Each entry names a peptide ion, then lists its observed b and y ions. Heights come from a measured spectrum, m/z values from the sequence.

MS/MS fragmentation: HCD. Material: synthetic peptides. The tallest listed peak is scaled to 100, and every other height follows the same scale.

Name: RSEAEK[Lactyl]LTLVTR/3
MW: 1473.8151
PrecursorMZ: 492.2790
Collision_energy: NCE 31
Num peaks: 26
175.119 36 y1+
188.121 1 y3++
244.663 4 y4++
276.167 23 y2+
287.135 1 b5++
295.187 1 y5++
351.729 1 y6++
373.183 15 b3+
375.235 65 y3+
387.193 24 b6++
443.735 5 b7++
444.220 19 b4+
451.787 2 y7++
488.319 69 y4+
494.259 19 b8++
573.263 55 b5+
589.367 100 y5+
616.348 1 y10++
650.859 1 b11++
702.451 46 y6+
773.379 69 b6+
886.463 20 b7+
902.567 2 y7+
987.511 7 b8+
1031.609 1 y8+
1100.595 2 b9+

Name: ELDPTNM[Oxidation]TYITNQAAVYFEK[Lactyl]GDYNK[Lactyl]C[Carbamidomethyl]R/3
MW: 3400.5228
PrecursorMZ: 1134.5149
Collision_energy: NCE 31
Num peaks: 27
175.119 100 y1+
243.134 23 b2+
358.161 49 b3+
535.266 29 y3+
556.261 14 b5+
592.772 3 y8++
670.304 13 b6+
730.827 7 y10++
812.359 3 y11++
817.340 56 b7+
861.893 10 y12++
918.387 34 b8+
984.420 98 y7+
1053.981 6 y16++
1081.451 73 b9+
1161.047 5 y18++
1184.536 16 y8+
1194.535 72 b10+
1209.562 8 b20++
1295.582 30 b11+
1295.586 30 b22++
1313.579 2 y9+
1409.625 8 b12+
1537.684 12 b13+
1580.205 1 y25++
1608.721 11 b14+
1778.827 4 b16+

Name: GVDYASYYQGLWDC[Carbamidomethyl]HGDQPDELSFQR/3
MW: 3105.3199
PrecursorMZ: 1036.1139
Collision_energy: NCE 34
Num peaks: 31
157.097 36 b2+
175.119 49 y1+
272.124 88 b3+
303.178 10 y2+
435.187 10 b4+
450.246 15 y3+
506.225 9 b5+
537.278 34 y4+
593.257 5 b6+
650.362 29 y5+
714.829 12 y12++
779.405 54 y6+
794.844 15 y13++
852.358 19 y14++
894.432 7 y7+
936.886 8 b16++
945.397 19 y15++
991.484 100 y8+
1001.939 9 y16++
1030.450 38 y17++
1119.543 60 y9+
1176.011 21 y19++
1234.570 18 y10+
1257.543 17 y20++
1291.591 75 y11+
1301.059 20 y21++
1336.577 13 y22++
1428.650 33 y12+
1588.681 27 y13+
1703.708 15 y14+
1889.787 11 y15+